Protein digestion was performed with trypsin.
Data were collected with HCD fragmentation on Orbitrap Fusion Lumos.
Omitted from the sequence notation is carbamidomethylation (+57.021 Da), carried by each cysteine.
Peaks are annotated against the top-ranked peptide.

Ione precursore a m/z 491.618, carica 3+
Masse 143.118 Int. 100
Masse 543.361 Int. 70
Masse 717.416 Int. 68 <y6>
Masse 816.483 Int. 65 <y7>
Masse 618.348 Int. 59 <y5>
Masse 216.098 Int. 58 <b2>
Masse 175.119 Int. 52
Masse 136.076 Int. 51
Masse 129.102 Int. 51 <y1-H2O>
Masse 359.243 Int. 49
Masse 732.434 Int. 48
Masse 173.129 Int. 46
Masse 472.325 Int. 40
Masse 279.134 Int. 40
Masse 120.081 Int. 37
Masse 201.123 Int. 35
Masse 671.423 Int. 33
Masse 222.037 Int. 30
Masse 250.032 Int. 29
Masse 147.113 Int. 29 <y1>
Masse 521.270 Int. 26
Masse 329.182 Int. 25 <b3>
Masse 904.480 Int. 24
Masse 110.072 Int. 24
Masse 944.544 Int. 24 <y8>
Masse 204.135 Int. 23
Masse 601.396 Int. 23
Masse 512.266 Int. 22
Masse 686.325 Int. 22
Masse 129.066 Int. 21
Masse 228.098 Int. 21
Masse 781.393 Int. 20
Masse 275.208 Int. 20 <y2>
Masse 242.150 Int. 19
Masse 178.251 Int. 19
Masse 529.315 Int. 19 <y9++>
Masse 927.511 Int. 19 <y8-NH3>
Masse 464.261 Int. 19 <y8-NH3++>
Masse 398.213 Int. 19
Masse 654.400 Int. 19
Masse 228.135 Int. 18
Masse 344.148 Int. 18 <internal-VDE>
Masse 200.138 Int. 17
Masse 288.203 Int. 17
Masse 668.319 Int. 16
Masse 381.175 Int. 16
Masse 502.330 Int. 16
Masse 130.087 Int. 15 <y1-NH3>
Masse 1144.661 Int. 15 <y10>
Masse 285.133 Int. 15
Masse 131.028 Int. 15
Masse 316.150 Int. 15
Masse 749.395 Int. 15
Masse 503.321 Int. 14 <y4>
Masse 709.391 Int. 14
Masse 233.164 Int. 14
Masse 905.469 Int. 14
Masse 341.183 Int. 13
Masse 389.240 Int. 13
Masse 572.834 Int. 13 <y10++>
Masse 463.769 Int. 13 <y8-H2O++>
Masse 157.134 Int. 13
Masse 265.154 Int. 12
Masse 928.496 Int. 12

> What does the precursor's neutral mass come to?
Evaluating 3 × (m/z − 1.00728) gives 1471.832 Da.

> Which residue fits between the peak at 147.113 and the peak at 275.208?
Between the peaks lies a gap of 128.095, matching lysine (K), for which the residue mass is 128.095.

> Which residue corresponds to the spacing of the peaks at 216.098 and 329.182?
Here the gap is 113.084, a match for leucine or isoleucine (L/I) with its residue mass of 113.084.

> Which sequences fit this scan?
#1 TNLSLQVVDEVKK (confidence 99%)
Apparently also in the isolation window: VGQHYTIQAIAIR, charge 3, m/z 490.61; its peaks: 175.119 [y1] | 288.203 [y2] | 359.243 [y3] | 472.325 [y4] | 543.361 [y5] | 671.423 [y6] | 686.325 [b6]